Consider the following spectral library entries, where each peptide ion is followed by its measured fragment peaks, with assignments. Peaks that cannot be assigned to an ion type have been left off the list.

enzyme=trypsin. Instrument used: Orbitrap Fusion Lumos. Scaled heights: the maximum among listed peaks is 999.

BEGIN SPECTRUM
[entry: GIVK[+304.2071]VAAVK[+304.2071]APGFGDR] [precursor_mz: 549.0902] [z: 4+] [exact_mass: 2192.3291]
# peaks
mz=773.519 int=113 b10^2
mz=746.431 int=302 y12^2
mz=719.345 int=211 y7
mz=702.483 int=341 b4
mz=696.899 int=999 y11^2
mz=674.449 int=274 int(K[+304.2071]VAA)
mz=661.380 int=934 y10^2
mz=648.309 int=591 y6
mz=642.058 int=187 y13^3
mz=625.862 int=269 y9^2
mz=603.413 int=292 int(K[+304.2071]VA)
mz=576.328 int=237 y8^2
mz=551.258 int=74 y5
mz=532.378 int=560 int(VK[+304.2071])
mz=504.386 int=91 int(VK[+304.2071]-28)
mz=351.745 int=226 b4^2
mz=305.214 int=585 tag ion
mz=270.181 int=227 b3
mz=175.119 int=205 y1
mz=171.113 int=358 b2
mz=143.118 int=432 a2
END SPECTRUM
Conf.: 99%